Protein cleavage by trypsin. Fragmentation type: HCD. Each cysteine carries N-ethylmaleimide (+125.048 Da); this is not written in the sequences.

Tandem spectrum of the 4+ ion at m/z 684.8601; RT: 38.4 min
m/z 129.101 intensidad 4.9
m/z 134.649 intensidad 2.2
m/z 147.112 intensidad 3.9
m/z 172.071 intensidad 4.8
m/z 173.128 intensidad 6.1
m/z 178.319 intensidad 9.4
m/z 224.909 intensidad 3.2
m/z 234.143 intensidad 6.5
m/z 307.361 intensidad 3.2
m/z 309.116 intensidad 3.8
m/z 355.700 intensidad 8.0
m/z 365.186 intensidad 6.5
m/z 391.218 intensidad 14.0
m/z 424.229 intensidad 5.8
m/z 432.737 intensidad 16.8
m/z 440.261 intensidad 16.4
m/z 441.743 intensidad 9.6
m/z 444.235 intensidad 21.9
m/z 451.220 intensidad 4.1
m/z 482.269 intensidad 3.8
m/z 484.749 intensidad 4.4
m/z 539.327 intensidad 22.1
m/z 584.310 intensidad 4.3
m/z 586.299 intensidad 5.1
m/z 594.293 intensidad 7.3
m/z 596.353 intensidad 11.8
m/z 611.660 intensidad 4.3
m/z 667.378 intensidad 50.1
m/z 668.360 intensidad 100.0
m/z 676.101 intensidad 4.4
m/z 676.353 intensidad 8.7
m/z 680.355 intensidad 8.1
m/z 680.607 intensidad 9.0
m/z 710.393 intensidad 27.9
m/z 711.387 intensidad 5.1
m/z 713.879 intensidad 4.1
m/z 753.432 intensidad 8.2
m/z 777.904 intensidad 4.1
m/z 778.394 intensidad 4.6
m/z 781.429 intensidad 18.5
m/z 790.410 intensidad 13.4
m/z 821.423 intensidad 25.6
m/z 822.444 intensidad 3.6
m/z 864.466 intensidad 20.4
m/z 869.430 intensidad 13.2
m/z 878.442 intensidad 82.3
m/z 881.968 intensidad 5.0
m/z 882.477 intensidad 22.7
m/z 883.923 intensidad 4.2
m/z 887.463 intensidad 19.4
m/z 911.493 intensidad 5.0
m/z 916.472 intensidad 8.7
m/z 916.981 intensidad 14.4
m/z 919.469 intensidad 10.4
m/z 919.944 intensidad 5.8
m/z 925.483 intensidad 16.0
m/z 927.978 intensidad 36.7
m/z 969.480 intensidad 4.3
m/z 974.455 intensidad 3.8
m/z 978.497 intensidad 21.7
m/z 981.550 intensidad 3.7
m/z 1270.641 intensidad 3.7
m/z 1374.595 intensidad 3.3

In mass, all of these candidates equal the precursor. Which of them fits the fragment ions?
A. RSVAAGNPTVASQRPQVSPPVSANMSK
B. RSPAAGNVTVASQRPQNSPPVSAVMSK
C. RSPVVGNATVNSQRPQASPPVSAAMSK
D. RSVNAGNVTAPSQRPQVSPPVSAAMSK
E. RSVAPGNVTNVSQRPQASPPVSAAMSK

Answer: C (RSPVVGNATVNSQRPQASPPVSAAMSK).

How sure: 99%
What each peak is:
  129.101 y1-H2O
  147.112 y1
  172.071 internal GN
  234.143 y2
  355.700 b7^2+
  365.186 y3
  391.218 b8^2+
  432.737 b9-H2O^2+
  440.261 b4
  441.743 b9^2+
  444.235 y9^2+
  482.269 b10-H2O^2+
  539.327 b5
  594.293 y6
  596.353 b6
  676.353 y20^3+
  680.355 prec-H2O^4+
  680.607 prec-NH3^4+
  710.393 b7
  713.879 y14^2+
  753.432 a8
  777.904 y15^2+
  781.429 b8
  790.410 y8
  821.423 y16^2+
  864.466 b9-H2O
  869.430 y17-H2O^2+
  878.442 y17^2+
  881.968 b17^2+
  882.477 b9
  887.463 y9
  916.472 b18-H2O^2+
  916.981 b18-NH3^2+
  919.469 y18-NH3^2+
  925.483 b18^2+
  927.978 y18^2+
  978.497 y19^2+
  981.550 b10
  1270.641 y13